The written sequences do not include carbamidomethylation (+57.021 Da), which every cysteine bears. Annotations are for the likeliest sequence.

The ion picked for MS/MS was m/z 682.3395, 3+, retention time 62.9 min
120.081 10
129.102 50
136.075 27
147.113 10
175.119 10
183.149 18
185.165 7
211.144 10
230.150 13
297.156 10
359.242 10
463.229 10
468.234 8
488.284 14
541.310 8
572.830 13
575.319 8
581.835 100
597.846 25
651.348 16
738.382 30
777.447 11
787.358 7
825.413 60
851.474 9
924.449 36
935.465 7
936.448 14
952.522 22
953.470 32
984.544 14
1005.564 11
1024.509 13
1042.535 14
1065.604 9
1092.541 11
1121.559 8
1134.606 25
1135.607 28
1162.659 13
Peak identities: 175.119 y1; 359.242 y3; 488.284 y4; 651.348 y5; 825.413 y7; 953.470 y8; 1024.509 y9; 1121.559 y10; 575.319 b5; 738.382 b6; 924.449 b8; 1092.541 b10; 935.465 y8-18; 936.448 y8-17; 468.234 y8-18(2+); 297.156 int PAQ; 120.081 Imm-F; 136.075 Imm-Y
Ranked matches:
- FKGEIYADPAQSSYEALR (99%)
Elemental formula: C92H137N23O30 | Error: +3.2 ppm | Matched intensity: 43% | Bond coverage: 10 of 17 | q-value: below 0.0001 | From protein: Thioredoxin-like protein AAED1, chloroplastic (KIW84_031727, A0A9D4XWK8) | Position in protein: 160-177 | Organism: Pisum sativum | Neutral mass: 2043.997 Da

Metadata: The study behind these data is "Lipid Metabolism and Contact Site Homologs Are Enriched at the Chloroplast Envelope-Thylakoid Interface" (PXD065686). This one is from Lathyrus oleraceus. Cleaved with trypsin. The measurements were made on Orbitrap Eclipse.